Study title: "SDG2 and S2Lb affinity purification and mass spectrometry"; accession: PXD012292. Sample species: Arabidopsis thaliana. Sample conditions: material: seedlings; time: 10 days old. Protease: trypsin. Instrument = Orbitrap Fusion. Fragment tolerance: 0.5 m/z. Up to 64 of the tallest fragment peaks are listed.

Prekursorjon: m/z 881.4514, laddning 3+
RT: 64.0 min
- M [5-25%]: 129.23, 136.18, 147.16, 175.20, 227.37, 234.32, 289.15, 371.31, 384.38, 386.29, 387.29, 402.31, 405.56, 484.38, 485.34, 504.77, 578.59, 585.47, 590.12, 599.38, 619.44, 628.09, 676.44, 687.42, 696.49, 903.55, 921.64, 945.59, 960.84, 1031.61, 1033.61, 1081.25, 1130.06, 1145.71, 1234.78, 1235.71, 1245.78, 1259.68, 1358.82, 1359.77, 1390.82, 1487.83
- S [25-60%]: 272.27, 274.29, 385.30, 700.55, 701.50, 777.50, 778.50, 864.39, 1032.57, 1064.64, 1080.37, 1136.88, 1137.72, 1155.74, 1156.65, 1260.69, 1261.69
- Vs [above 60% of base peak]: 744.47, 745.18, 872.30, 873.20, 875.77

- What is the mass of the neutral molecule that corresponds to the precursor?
  2641.332 Da, the result of (m/z minus 1.00728) times 3.

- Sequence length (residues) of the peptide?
  24 amino acid residues.

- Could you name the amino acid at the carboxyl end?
  Lysine, symbol K.

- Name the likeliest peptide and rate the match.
  * SALVLTHAQFSPPDGLNYNHFVSK	0.99

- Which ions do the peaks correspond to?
  136.18	imm. Y
147.16	y1
234.32	y2
272.27	b3
371.31	b4
484.38	b5
504.77	y8 2+
578.59	b11 2+
585.47	b6
590.12	y10 2+
599.38	y5-H2O
744.47	y13 2+
875.77	parent-H2O 3+
903.55	b9-H2O
921.64	b9
960.84	y17 2+
1080.37	y19 2+
1136.88	y20 2+
1137.72	b11-H2O
1155.74	b21 2+ or b11
1390.82	y12
1487.83	y13

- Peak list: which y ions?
  y1, y2, y8, y10, y12, y13, y17, y19 and y20.